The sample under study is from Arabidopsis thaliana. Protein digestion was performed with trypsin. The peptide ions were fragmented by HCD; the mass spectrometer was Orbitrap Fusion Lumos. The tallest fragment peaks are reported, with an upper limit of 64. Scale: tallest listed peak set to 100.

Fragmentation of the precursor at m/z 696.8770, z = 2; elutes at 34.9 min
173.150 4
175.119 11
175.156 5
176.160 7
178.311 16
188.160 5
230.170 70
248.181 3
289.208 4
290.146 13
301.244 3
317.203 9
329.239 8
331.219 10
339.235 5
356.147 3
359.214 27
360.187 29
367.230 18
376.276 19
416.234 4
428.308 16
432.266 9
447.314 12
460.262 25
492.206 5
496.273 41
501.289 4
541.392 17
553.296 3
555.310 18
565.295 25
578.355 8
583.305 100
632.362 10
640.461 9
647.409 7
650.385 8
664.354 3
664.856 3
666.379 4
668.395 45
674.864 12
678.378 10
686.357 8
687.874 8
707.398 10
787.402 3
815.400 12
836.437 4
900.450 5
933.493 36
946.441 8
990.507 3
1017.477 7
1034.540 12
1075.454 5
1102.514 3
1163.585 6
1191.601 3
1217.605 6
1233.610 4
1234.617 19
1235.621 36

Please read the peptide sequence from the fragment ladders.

The precursor ion (m/z 696.8770, charge 2+) has a neutral mass of 1391.739 Da.

Reading from the C-terminal end, the y series starts at water plus a proton (19.018):
y1 376.276: +357.258 = K(+229.16)
y2 447.314: +71.038 = A
y3 578.355: +131.041 = M
y4 707.398: +129.043 = E
y5 836.437: +129.039 = E
y6 933.493: +97.056 = P
y7 1034.540: +101.047 = T
What is left from the last y ion to MH+: 358.21 = E with the terminal +229.16

The b series goes from the N-terminus, and its starting value is a proton (1.007):
b1 359.214: +358.207 = E with the terminal +229.16
b2 460.262: +101.048 = T
b4 686.357: +226.095 = perhaps E + P (order unknown)
b5 815.400: +129.043 = E
b6 946.441: +131.041 = M
b7 1017.477: +71.036 = A
What is left from the last b ion to MH+ less water: 357.26 = K(+229.16)

The match is the peptide [+229.1629]-ETPEEMAK[+229.1629]. Its calculated mass is 1391.737 Da.

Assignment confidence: secure
Peaks accounted for:
m/z 376.276: y1
m/z 447.314: y2
m/z 578.355: y3
m/z 707.398: y4
m/z 836.437: y5
m/z 933.493: y6
m/z 1034.540: y7
m/z 359.214: b1
m/z 460.262: b2
m/z 686.357: b4
m/z 815.400: b5
m/z 946.441: b6
m/z 1017.477: b7
m/z 331.219: a1
m/z 432.266: a2
m/z 787.402: a5
m/z 687.874: parent-18(2+)
m/z 356.147: int. PEE
m/z 230.170: whole tag